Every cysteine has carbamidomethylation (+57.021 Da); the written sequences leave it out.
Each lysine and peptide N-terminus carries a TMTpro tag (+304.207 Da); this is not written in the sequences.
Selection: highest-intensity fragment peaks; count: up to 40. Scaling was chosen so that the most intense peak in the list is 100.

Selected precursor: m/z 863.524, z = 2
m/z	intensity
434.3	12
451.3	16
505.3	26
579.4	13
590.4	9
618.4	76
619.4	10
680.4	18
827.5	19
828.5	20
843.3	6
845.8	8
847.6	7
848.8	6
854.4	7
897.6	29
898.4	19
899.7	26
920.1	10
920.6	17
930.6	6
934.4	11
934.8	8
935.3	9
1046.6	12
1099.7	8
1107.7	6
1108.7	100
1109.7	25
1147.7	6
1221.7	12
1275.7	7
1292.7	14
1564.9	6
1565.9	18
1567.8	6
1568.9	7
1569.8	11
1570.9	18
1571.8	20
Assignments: 1108.7 = y7; 618.4 = b3; 505.3 = b2; 899.7 = b6; 1109.7 = y7 isotope; 828.5 = b5; 827.5 = y4; 680.4 = y3; 451.3 = y1; 1292.7 = y9; 579.4 = y2; 1046.6 = b7; 1221.7 = y8; 434.3 = b1 or y1-NH3; 619.4 = b3 isotope; 590.4 = a3; 854.4 = precursor-H2O++; 1147.7 = b8
Rank 1: EALPLAFTQK (prob. 0.99)
Elemental formula: C68[13C]14H134N14[15N]4O21
Monoisotopic mass: 1725.0322 Da
Share of listed intensity explained: 63%
Backbone bonds with an ion: 8 of 9
Observed mass: 1725.033 Da

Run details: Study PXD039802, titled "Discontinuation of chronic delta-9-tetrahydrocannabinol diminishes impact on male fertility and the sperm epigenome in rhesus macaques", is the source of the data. Source species: Macaca mulatta. Experimental condition: run type: fraction series; material: seminal fluid; mixed conditions: pre-THC, moderate THC, heavy THC and post-discontinuation samples plus pooled reference. enzyme=trypsin. Instrument | Orbitrap Fusion. MS2 resolution: low (0.5 m/z tolerance).